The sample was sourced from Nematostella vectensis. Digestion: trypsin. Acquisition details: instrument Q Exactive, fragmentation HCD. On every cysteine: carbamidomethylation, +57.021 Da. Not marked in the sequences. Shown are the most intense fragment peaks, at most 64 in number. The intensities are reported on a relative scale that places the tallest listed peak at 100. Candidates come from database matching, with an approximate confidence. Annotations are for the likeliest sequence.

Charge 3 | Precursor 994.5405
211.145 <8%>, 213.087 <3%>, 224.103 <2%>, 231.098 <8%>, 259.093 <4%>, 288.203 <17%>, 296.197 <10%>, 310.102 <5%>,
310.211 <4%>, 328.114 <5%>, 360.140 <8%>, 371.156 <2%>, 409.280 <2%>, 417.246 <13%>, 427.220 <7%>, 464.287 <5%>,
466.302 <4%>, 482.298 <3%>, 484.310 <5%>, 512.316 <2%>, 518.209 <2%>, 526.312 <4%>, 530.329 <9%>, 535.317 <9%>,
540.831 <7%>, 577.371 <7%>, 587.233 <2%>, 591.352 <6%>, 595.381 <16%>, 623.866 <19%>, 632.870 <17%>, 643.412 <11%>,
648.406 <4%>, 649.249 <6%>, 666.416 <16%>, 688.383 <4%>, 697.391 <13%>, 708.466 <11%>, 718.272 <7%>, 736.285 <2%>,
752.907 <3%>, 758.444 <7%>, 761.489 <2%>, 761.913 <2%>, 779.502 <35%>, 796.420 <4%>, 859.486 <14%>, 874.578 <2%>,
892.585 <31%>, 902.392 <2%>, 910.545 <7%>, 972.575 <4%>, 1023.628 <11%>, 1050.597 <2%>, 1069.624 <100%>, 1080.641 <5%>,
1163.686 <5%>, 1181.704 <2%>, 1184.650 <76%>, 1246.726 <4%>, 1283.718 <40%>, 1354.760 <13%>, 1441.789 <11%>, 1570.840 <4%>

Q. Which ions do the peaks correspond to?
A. 288.203 y2, 417.246 y3, 530.329 y4, 643.412 y5, 758.444 y6, 859.486 y7, 972.575 y8, 1069.624 y9, 535.317 y9 2+, 1184.650 y10, 1283.718 y11, 1354.760 y12, 1441.789 y13, 1570.840 y14, 211.145 b2, 310.211 b3, 409.280 b4, 595.381 b6, 708.466 b7, 779.502 b8, 892.585 b9, 1023.628 b10, 1080.641 b11, 1181.704 b12, 512.316 y4-H2O, 526.312 y9-H2O 2+, 577.371 b6-H2O, 761.489 b8-H2O, 874.578 b9-H2O, 1163.686 b12-H2O, 213.087 internal DP, 231.098 internal TE, 259.093 internal EE, 296.197 internal PVV, 360.140 internal TEE, 427.220 internal DPLT, 482.298 internal PVVSV

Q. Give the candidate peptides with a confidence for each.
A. IPVVSVIAIMGTTEESAVDPLTDILELR (confident, 99%)

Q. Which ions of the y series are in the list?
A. y2, y3, y4, y5, y6, y7, y8, y9, y10, y11, y12, y13 and y14.

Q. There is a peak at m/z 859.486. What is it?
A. Peak m/z 859.486 -> y7: the last 7 residues (TDILELR), charge 1+.

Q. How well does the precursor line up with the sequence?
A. m/z (calc) = 994.5420; error = -1.5 ppm.